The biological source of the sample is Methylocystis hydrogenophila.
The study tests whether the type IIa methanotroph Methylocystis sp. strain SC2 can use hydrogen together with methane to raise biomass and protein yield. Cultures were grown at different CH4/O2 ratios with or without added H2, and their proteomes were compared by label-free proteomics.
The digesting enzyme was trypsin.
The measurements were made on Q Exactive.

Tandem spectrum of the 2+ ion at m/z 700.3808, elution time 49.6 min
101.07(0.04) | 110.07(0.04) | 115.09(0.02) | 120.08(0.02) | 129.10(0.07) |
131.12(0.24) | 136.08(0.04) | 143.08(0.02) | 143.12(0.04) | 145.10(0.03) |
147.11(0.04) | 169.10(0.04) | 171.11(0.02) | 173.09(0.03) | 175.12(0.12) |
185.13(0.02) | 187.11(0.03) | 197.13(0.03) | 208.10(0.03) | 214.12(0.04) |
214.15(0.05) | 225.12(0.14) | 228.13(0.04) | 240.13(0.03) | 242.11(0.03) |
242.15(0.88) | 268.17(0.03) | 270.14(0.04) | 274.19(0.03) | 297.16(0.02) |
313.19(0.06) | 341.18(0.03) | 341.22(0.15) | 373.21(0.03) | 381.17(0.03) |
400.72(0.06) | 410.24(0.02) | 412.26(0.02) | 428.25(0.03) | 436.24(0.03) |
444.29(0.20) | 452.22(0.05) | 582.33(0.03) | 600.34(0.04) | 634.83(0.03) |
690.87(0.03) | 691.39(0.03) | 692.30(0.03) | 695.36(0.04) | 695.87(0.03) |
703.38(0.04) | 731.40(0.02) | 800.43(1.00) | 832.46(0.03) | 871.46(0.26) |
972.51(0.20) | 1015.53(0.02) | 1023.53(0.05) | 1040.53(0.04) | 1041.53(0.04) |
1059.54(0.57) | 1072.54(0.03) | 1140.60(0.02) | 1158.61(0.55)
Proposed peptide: LQVSTAPGSDGIVR
Certainty: confident
Precursor mass error: +0.3 ppm; Share of listed intensity explained: 78%; Cleavages seen: 9 of 13; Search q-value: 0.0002; Precursor neutral mass: 1398.747 Da
Peak labels: 101.07 (Q immonium); 143.12 (int(GI-CO)); 145.10 (int(TA-CO)); 169.10 (int(AP)); 171.11 (int(GI)); 173.09 (int(TA)); 175.12 (y1); 187.11 (int(VS)); 214.15 (a2); 225.12 (b2-NH3); 228.13 (int(QV)); 242.11 (int(PGS)); 242.15 (b2); 270.14 (int(TAP)); 274.19 (y2); 341.22 (b3); 400.72 (y8++); 410.24 (b4-H2O); 428.25 (b4); 444.29 (y4); 582.33 (b6-H2O); 600.34 (b6); 634.83 (y13-H2O++); 703.38 (y7); 800.43 (y8); 871.46 (y9); 972.51 (y10); 1041.53 (y11-H2O); 1059.54 (y11); 1140.60 (y12-H2O); 1158.61 (y12)